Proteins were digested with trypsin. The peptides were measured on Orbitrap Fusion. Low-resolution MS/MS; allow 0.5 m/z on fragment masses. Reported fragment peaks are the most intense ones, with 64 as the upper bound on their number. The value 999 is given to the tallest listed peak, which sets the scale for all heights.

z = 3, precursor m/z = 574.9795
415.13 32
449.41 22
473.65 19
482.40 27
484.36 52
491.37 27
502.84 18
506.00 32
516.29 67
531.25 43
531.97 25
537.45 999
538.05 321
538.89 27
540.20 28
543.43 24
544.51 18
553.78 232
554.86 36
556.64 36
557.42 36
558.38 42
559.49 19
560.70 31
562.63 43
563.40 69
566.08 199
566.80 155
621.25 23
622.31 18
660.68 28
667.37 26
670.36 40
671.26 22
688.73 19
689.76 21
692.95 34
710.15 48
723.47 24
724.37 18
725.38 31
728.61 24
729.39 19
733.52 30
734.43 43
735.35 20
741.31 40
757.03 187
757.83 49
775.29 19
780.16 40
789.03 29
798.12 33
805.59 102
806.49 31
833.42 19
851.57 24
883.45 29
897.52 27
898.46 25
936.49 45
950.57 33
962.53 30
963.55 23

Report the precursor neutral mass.
1721.917 Da, calculated as (m/z − 1.00728) × 3.

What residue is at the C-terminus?
The residue is lysine (K).

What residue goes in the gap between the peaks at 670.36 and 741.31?
With a residue mass of 71.04, alanine (A) matches the gap of 70.95.

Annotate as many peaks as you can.
mz,ion
670.36,y6
741.31,y7 +A
897.52,y9 +GV
757.03,y15++
805.59,y16++ +P
537.45,y16+++
883.45,b9
553.78,y11-H2O++
671.26,y6 iso1

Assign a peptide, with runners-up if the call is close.
  IPGAM(+15.99)LNIGVAHEVASK (0.99)

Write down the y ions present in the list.
y6, y7, y9, y15 and y16.